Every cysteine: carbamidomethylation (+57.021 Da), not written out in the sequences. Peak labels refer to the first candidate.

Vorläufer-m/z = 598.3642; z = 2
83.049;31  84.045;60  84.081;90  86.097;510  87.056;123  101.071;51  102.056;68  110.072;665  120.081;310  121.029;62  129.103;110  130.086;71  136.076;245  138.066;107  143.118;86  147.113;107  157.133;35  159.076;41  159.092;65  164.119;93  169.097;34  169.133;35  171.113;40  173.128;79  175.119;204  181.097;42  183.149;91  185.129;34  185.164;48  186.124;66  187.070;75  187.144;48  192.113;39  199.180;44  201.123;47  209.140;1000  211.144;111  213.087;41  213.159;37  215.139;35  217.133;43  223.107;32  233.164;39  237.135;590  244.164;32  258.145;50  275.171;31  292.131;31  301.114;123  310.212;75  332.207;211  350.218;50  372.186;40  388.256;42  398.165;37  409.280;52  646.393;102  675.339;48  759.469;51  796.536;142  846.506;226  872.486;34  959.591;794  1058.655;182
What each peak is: immonium L/I (86.097), immonium H (110.072), internal GL-CO (143.118), internal GL (171.113), internal LS-CO (173.128), y1 (175.119), internal VL-CO (185.164), internal LT-CO (187.144), internal LS (201.123), a2 (209.140), internal VL (213.159), internal LT (215.139), b2 (237.135), internal LSG (258.145), b3-H2O (332.207), b3 (350.218), y6 (646.393), y7 (759.469), y8 (846.506), y9 (959.591), y10 (1058.655)
Suggested sequence: HVLSLSGLLTR
Probability correct: 99%
Other possibilities: none in contention
PTMs: none | Molecular formula: C53H94N16O15 | Calculated monoisotopic mass: 1194.7085 Da | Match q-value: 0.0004

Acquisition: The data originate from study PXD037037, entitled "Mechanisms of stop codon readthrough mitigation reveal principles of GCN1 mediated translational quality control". Species in the dataset: Caenorhabditis elegans and Homo sapiens. Cleaved with trypsin. MS2 spectra: HCD, acquired on Q Exactive HF.